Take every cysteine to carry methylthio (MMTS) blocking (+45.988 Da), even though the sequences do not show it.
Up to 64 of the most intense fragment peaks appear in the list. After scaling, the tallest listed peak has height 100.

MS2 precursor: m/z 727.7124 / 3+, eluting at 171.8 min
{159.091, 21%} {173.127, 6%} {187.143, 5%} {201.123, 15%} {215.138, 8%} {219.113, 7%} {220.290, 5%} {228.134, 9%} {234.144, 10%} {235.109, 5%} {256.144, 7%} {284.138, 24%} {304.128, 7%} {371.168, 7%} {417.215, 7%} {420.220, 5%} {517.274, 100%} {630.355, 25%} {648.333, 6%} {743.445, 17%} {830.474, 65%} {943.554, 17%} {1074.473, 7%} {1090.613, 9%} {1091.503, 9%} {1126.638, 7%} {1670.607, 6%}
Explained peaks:
| m/z | ion |
|---|---|
| 234.144 | y2 |
| 420.220 | y3 |
| 517.274 | y4 |
| 630.355 | y5 |
| 743.445 | y6 |
| 830.474 | y7 |
| 943.554 | y8 |
| 1090.613 | y9 |
| 235.109 | b2 |
| 648.333 | b6 |
| 1091.503 | b10 |
| 304.128 | b3-18 |
| 417.215 | b4-18 |
| 1074.473 | b10-17 |
| 173.127 | int(SL-28) |
| 201.123 | int(SL) |
| 256.144 | int(PW-28) |
| 284.138 | int(PW) |
| 371.168 | int(PWS) |
| 159.091 | Imm-W |
Suggested sequence: FSSLVNNAEEFISLLPWSK - very strong
Elemental formula: C102H153N23O30
Error: -0.0 ppm
Intensity explained: 89%
Bond coverage: 10 of 18
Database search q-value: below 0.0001
Protein match: Probable dipeptidyl peptidase 3 (YOL057W, Q08225)
Protein positions: 352-370
Residues whose order the peaks leave open: F1-S2, S3-N6, N7-E10, S18-K19

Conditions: Source species: Saccharomyces cerevisiae. Experimental condition: material: whole cell lysate, affinity pulldown eluate; medium: YPD; time: mid-exponential phase. Digestion: trypsin. Source instrument: Q Exactive.